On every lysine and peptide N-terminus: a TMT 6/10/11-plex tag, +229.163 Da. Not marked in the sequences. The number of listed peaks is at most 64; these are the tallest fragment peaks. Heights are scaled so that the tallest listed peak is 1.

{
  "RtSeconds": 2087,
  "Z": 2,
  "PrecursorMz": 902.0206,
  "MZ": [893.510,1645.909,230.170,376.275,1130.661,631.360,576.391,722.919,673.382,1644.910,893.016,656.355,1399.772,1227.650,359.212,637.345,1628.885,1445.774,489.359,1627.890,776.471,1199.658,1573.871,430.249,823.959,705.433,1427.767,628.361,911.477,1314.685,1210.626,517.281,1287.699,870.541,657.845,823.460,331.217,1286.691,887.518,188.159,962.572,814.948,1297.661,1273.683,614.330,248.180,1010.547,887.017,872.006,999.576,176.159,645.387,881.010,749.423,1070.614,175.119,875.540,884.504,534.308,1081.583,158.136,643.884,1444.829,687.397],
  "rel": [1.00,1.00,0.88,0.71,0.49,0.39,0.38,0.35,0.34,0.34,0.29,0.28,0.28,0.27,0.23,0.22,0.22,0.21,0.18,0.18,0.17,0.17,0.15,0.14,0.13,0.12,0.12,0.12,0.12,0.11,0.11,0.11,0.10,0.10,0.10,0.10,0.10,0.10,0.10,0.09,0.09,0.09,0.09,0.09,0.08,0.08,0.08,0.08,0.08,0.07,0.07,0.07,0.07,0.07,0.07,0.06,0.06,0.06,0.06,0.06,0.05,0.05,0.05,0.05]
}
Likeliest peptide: EASRPASVAESIK [0.99]
Mods: only the fixed ones | Molecular formula: C72[13C]8H137N19[15N]2O25 | Calculated mass: 1802.0304 Da | Precursor mass error: -2.1 ppm | Bond coverage: 11 of 12 | Protein match: Microtubule-associated protein futsch (futsch, Q9W596) | Neutral mass: 1802.027 Da
Fragment ions: tag ion (230.170); a1 (331.217); b1 (359.212); y1 (376.275); b2 (430.249); y2 (489.359); b3 (517.281); y3 (576.391); b10(2+) (614.330); y10(2+) (643.884); a4 (645.387); b4-17 (656.355); b11(2+) (657.845); b4 (673.382); y11(2+) (687.397); y4 (705.433); y12(2+) (722.919); y5 (776.471); b6-18 (823.460); y6 (875.540); parent-18(2+) (893.016); parent-17(2+) (893.510); b7-17 (911.477); y7 (962.572); b8-17 (1010.547); b9-17 (1081.583); y9 (1130.661); a10 (1199.658); b10-17 (1210.626); b10 (1227.650); a11 (1286.691); a11 M+1 (1287.699); b11-17 (1297.661); b11 (1314.685); a12 (1399.772); b12 (1427.767); y12 (1444.829)

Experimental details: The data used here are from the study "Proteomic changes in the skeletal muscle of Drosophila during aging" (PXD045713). The sample was prepared from Drosophila melanogaster. Conditions of this sample: run type: fraction series; strain: w1118; material: thorax (skeletal muscle), male; mixed conditions: age 1 week and 8 weeks; fraction: 11. Protein cleavage by trypsin. MS instrument: Orbitrap Fusion | fragmentation: HCD.